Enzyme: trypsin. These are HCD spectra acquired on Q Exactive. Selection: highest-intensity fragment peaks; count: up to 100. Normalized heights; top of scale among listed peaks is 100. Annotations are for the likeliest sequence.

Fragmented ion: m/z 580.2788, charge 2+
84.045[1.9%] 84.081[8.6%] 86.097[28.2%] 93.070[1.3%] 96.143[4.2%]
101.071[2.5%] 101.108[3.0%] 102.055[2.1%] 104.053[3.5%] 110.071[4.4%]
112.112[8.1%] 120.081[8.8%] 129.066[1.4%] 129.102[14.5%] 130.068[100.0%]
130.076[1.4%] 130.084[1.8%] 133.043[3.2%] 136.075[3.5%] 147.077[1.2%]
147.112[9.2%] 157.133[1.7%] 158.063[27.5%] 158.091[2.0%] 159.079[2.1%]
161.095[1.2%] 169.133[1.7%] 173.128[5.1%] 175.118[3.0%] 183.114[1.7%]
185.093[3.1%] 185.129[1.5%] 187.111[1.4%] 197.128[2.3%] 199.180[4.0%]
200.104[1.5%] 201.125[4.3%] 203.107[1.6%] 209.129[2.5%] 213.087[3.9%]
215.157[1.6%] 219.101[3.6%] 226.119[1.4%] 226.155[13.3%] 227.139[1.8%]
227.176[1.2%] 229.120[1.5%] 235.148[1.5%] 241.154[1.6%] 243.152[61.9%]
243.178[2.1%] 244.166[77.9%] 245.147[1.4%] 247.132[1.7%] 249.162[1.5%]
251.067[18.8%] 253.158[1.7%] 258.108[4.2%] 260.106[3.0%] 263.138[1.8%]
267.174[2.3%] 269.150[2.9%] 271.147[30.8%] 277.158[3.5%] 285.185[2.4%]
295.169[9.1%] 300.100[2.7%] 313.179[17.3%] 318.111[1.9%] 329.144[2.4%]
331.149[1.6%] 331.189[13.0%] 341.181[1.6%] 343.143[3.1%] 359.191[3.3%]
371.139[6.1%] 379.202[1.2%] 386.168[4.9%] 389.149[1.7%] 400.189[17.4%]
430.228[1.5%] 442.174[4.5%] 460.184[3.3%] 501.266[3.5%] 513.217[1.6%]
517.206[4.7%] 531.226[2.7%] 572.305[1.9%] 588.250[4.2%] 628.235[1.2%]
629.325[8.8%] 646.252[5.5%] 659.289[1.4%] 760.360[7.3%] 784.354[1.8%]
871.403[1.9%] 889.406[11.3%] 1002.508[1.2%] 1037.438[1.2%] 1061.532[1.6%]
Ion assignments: y1 +K at 147.112; y2 +P at 244.166; y3 +D at 359.191; y4 +A at 430.228; y5 +A at 501.266; y6 +A at 572.305; y7 +G at 629.325; y8 +M at 760.360; y9 +E at 889.406; b1 +[Delta:H(2)C(2)]-M at 158.063; b2 +I at 271.147; b3 +E at 400.189; b4 +M at 531.226; b5 +G at 588.250; b6 +A at 659.289; y1-H2O at 129.102; y1-NH3 at 130.084; y2-H2O at 226.155; y2-NH3 at 227.139; y3-H2O at 341.181; y9-H2O at 871.403; b4-H2O at 513.217; a1 at 130.068; a2 at 243.152; int GA-CO at 101.071; int GA at 129.066; int DP-CO at 185.093; int GAA at 200.104; int DP at 213.087; int AAD at 258.108; int MGA at 260.106; int EMG-H2O at 300.100; int EMG at 318.111; int AAAD at 329.144; int EMGA at 389.149; Imm-E-H2O at 84.045; Imm-K-NH3 at 84.081; Imm-L/I at 86.097; Imm-K at 101.108; Imm-E at 102.055; Imm-M at 104.053
Candidate peptides:
1) [Delta:H(2)C(2)]-MIEMGAAADPK, high, 90%
Share of listed intensity explained: 70%; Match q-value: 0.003; Observed mass: 1158.543 Da; Stretches of unproven order: none